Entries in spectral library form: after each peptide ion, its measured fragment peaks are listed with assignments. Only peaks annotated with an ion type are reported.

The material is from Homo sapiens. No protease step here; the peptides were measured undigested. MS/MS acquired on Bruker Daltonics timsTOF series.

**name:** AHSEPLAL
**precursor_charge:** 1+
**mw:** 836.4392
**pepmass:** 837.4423
m/z (Th),RelativeIntensity,ion
296.134,15,b3
314.136,7,internal-SEP
354.134,6,internal-HSE
397.174,14,a4
407.164,51,b4-H2O
413.272,53,y4
425.175,100,b4
427.217,11,internal-SEPL
451.189,13,internal-HSEP
522.233,5,b5
542.308,16,y5
607.312,18,a6
611.344,5,y6-H2O
617.291,9,b6-H2O
629.340,6,y6
635.310,70,b6
678.353,9,a7
688.332,23,b7-H2O
706.343,51,b7
766.400,31,y7
819.429,28,precursor-H2O
820.419,5,precursor-NH3
$$$$
Assignment confidence: almost certain

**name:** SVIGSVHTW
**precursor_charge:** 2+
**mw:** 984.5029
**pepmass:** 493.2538
m/z (Th),RelativeIntensity,ion
239.109,3,internal-HT
324.167,3,internal-SVH
381.183,17,internal-GSVH
425.189,20,y3-H2O
443.200,26,y3
524.255,6,y4-H2O
542.265,4,y4
611.297,5,y5-H2O
629.296,14,y5
668.308,34,y6-H2O
686.320,89,y6
799.404,100,y7
$$$$
Assignment confidence: almost certain

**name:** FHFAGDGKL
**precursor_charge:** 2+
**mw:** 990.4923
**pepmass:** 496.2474
m/z (Th),RelativeIntensity,ion
257.134,11,a2
260.190,3,y2
285.130,48,b2
317.212,9,y3
391.162,6,internal-FAGD
415.220,3,y4-NH3
432.198,36,b3
489.257,18,y5
503.234,9,b4
542.288,10,y6-H2O
560.295,54,y6
657.280,9,b6-H2O
675.280,27,b6
704.312,14,a7
707.367,100,y7
732.313,39,b7
842.377,14,b8-H2O
844.426,39,y8
860.395,6,b8
991.493,26,precursor
$$$$
Assignment confidence: almost certain

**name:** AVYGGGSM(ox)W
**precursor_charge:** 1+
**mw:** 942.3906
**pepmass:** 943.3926
m/z (Th),RelativeIntensity,ion
352.123,20,y2
505.238,17,b6
546.234,27,y6-CH4SO
553.206,18,y5
564.281,14,a7
592.244,39,b7
610.222,39,y6
675.304,32,b8-CH4SO
711.307,33,a8
739.292,26,b8
773.294,100,y7
879.398,44,precursor-CH4SO
925.393,20,precursor-H2O
$$$$
Assignment confidence: almost certain

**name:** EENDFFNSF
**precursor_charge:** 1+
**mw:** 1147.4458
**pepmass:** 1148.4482
m/z (Th),RelativeIntensity,ion
470.148,48,b4-H2O
488.158,36,b4
497.204,31,y4-NH3
524.214,28,internal-NDFF
607.230,40,a5
617.216,67,b5-H2O
635.234,100,b5
644.275,20,y5-NH3
754.302,37,a6
758.303,18,y6-H2O
764.294,19,b6-H2O
765.273,47,b6-NH3
782.293,23,b6
868.342,22,a7
873.348,23,y7-NH3
896.343,40,b7
966.348,24,b8-NH3
983.363,35,b8
$$$$
Assignment confidence: almost certain